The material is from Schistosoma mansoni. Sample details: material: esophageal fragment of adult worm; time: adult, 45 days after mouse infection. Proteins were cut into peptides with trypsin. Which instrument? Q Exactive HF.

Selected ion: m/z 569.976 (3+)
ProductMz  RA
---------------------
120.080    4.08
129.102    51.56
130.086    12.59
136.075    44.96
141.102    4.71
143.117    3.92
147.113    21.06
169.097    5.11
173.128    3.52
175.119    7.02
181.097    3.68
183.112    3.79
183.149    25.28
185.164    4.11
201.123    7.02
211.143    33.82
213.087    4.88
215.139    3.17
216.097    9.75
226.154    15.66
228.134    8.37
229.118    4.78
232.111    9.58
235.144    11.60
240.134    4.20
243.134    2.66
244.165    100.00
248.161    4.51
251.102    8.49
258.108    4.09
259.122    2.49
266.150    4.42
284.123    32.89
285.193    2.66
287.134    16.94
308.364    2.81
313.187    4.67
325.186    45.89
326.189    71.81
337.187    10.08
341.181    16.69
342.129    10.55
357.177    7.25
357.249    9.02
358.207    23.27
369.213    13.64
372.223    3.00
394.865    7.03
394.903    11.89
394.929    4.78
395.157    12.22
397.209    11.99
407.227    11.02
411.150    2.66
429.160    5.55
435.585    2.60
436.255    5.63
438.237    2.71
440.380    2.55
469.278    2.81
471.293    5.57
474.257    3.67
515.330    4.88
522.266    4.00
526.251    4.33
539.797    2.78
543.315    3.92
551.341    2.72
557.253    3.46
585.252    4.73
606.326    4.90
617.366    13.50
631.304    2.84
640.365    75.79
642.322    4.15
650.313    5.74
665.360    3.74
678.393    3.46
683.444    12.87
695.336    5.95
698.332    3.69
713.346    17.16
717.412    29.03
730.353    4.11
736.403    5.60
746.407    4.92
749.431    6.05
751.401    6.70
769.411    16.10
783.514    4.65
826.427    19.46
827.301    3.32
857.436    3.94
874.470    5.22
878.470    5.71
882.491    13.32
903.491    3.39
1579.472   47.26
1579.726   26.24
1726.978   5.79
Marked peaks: 147.113 y1; 244.165 y2; 357.249 y3; 543.315 y5; 640.365 y6; 769.411 y7; 882.491 y8; 606.326 y11²⁺; 285.193 b2; 713.346 b6; 357.177 b6²⁺; 826.427 b7; 130.086 y1-NH3; 226.154 y2-H2O; 751.401 y7-H2O; 183.112 b3-NH3²⁺; 240.134 b4-H2O²⁺; 695.336 b6-H2O; 129.102 a1; 284.123 internal-PAD; 341.181 internal-KPD; 342.129 internal-PDE; 397.209 internal-PADL; 429.160 internal-PDES
Peptide: (+57.02)-VKPDESILEPADLPK
Chance of being right: 75%
Not ruled out: something else - 25%